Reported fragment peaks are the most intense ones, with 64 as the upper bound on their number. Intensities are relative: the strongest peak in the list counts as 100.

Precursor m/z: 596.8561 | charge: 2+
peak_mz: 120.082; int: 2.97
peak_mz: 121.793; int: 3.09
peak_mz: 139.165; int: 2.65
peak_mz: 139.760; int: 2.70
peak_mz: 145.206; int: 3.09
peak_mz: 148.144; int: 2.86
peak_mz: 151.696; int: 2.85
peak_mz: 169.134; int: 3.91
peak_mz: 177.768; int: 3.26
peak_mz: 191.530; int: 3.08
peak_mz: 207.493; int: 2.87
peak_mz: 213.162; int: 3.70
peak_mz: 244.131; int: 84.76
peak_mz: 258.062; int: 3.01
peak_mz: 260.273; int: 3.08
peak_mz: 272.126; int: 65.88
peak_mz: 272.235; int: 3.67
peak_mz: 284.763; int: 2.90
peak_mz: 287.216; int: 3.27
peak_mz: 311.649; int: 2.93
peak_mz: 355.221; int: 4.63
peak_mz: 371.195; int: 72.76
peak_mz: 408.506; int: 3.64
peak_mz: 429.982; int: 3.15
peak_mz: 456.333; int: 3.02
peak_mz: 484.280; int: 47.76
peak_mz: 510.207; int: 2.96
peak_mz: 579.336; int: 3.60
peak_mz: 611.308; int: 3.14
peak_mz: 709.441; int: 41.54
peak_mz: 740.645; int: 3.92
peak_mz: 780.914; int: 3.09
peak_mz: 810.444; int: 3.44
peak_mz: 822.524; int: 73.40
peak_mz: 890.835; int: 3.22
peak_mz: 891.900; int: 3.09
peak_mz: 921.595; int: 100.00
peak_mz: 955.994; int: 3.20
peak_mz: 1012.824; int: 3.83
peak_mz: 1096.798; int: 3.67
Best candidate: [Carbamidomethyl]-DVVIIPAGVPR
P(correct): 0.35
Observed mass: 1191.698 Da
Fragment ions:
- 709.441: y7
- 355.221: y7(2+)
- 822.524: y8 +I
- 921.595: y9 +V
- 272.126: b2 +[Carbamidomethyl]-DV
- 371.195: b3 +V
- 484.280: b4 +I
- 244.131: a2
- 213.162: VI internal

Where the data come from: Source organism: Diplonema papillatum. Sample details: strain: ATCC 50162; material: cells; medium: ocean salt medium with 1% horse serum and 0.04% yeast extract; time: late exponential phase. For digestion, trypsin was used. Run on LTQ Orbitrap Elite. Fragment peaks have been charge-reduced to 1+ wherever their charge could be determined.